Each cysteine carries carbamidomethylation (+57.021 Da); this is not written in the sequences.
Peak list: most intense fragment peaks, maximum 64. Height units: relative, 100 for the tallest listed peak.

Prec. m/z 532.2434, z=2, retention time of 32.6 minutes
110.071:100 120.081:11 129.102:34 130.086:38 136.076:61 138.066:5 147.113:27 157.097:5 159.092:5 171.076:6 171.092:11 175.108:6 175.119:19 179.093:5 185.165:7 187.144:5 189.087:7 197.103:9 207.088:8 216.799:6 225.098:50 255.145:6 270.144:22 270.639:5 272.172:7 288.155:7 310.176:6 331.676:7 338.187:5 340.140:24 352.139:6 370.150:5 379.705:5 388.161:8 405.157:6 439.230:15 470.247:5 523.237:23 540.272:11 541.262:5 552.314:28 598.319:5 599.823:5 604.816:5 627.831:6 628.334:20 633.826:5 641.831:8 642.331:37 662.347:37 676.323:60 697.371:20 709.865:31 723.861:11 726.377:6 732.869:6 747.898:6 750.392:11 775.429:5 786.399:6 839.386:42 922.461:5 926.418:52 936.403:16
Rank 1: HSYPFCPR
Posterior probability: 99%
Alternatives: none
Formula: C48H66N14O12S | Calculated monoisotopic mass: 1062.4705 Da | Precursor error: +1.6 ppm | Matched intensity: 45% | Bonds covered: 5 of 7 | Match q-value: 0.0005 | Observed mass: 1062.472 Da
Annotated peaks:
110.071 100 immonium H
120.081 11 immonium F
129.102 34 ?
130.086 38 ?
136.076 61 immonium Y
138.066 5 ?
147.113 27 ?
157.097 5 ?
159.092 5 ?
171.076 6 ?
171.092 11 ?
175.108 6 ?
175.119 19 y1
179.093 5 ?
185.165 7 ?
187.144 5 ?
189.087 7 ?
197.103 9 a2
207.088 8 b2-H2O
216.799 6 ?
225.098 50 b2
255.145 6 y2-NH3
270.144 22 ?
270.639 5 ?
272.172 7 y2
288.155 7 ?
310.176 6 ?
331.676 7 ?
338.187 5 ?
340.140 24 ?
352.139 6 ?
370.150 5 b3-H2O
379.705 5 ?
388.161 8 b3
405.157 6 int. PFC
439.230 15 ?
470.247 5 ?
523.237 23 prec-H2O²⁺
540.272 11 ?
541.262 5 ?
552.314 28 ?
598.319 5 ?
599.823 5 ?
604.816 5 ?
627.831 6 ?
628.334 20 ?
633.826 5 ?
641.831 8 ?
642.331 37 ?
662.347 37 ?
676.323 60 y5
697.371 20 ?
709.865 31 ?
723.861 11 ?
726.377 6 ?
732.869 6 ?
747.898 6 ?
750.392 11 ?
775.429 5 ?
786.399 6 ?
839.386 42 y6
922.461 5 ?
926.418 52 y7
936.403 16 ?

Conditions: Organism(s): Phaffia rhodozyma. Recorded for this sample: strain: CBS 6938; material: cells; time: 12 h culture; extract: K-ε-GG ubiquitin remnant peptide enrichment. Protein digestion was performed with trypsin. Data were collected with HCD fragmentation on Q Exactive HF-X.